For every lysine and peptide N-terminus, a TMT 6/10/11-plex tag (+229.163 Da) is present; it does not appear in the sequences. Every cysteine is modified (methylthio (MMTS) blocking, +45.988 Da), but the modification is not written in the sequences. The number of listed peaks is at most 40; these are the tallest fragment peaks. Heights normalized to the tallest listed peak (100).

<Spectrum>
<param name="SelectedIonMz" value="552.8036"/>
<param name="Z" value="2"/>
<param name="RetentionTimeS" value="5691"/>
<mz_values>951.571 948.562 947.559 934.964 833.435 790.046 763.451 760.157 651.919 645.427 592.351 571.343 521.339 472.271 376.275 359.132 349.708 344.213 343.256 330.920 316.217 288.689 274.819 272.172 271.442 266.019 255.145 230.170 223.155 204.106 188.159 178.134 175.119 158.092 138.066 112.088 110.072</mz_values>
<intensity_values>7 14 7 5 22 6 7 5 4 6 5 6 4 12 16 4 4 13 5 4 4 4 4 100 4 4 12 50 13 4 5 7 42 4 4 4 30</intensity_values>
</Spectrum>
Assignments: y(1) +R 175.119 | y(2) +P 272.172 | b(1) +N 344.213 | b(2) +Q 472.271 | b(3) +V 571.343 | b(5) +FD 833.435 | y(1)-NH3 158.092 | y(2)-NH3 255.145 | a(1) 316.217 | Imm-R-NH3 112.088 | intact tag 230.170
Proposed sequence: NQVFDPR (strong, 95%)
Modified residues: only the fixed ones; Elemental formula: C46[13C]4H78N13[15N]O14; Calculated monoisotopic mass: 1103.5926 Da; Precursor error: -0.0 ppm; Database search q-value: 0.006; Protein: Glutathione S-transferase (GSTM2, G1TNI4); Location: 167-173; Precursor neutral mass: 1103.593 Da; Residues the ladder does not order: F4-D5

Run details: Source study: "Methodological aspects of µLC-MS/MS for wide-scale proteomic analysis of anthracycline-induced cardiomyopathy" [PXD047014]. The material is from Oryctolagus cuniculus. Conditions of this sample: strain: New Zealand White; material: left ventricular myocardium; tmt channels: daunorubicin-treated and saline control, 3 animals each. Cleaved with trypsin. The spectra come from Q Exactive, and fragmentation was by HCD.